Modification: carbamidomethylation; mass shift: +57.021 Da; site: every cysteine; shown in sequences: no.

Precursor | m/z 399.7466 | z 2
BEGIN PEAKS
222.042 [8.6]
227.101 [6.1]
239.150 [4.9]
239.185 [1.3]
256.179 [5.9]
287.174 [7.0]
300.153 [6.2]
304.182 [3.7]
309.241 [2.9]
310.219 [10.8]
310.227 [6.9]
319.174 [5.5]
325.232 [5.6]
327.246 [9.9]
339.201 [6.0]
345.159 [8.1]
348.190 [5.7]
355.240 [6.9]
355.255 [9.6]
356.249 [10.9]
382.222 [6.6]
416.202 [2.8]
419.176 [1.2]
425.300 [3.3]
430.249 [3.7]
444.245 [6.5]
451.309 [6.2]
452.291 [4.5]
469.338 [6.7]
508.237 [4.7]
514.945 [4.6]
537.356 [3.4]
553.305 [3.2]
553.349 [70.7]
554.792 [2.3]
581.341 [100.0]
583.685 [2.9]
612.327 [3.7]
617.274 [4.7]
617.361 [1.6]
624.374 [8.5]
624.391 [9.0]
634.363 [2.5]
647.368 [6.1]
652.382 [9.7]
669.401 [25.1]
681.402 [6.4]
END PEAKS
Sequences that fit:
#1 VRVPEAK: 0.90
PTMs: none | Chemical formula: C35H63N11O10 | Monoisotopic mass: 797.4759 Da | Share of listed intensity explained: 51% | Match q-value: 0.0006 | Protein's organism: Brucella abortus | Order not fixed by the main ion series: V1-R2
Fragment ions:
239.15 → b2-NH3
256.18 → b2
327.25 → a3
355.24 → b3
444.25 → y4
452.29 → b4
553.35 → a5
581.34 → b5
634.36 → b6-H2O
652.38 → b6
681.40 → y6-H2O

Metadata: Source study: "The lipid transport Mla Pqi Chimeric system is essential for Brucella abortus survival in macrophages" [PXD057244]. Species: Brucella abortus. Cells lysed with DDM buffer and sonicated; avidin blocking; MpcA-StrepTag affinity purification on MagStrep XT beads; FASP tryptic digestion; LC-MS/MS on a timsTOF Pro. Experimental condition: material: cell lysate; extract: Strep-tag affinity pull-down of MpcA (MagStrep XT beads). The peptides result from digestion with trypsin. The instrument in this experiment was timsTOF Pro.